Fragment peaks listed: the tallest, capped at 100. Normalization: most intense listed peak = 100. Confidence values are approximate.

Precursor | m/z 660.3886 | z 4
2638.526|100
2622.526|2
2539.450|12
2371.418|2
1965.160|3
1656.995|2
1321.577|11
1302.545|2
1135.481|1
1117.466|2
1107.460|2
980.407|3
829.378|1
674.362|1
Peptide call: SYPARVPPPPPIARAVVPSKRQRV (low)
What each peak is:
- y18, 1965.160
- b6, 674.362
- y15-NH3, 1656.995
- y22-NH3, 2371.418
- parent, 2638.526
Further peaks fit a co-eluting peptide: DVYDCRVEHW (2+, m/z 661.28): y6 829.378, b8 980.407, y8 1107.460, b9 1117.466

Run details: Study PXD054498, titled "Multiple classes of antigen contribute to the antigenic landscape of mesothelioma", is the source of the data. The specimen is from Homo sapiens. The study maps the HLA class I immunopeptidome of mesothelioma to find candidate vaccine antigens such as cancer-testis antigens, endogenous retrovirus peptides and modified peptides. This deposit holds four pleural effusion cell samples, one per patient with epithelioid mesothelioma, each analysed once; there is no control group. Enzyme: none (no digestion step). What were the spectra measured on? Bruker Daltonics timsTOF series.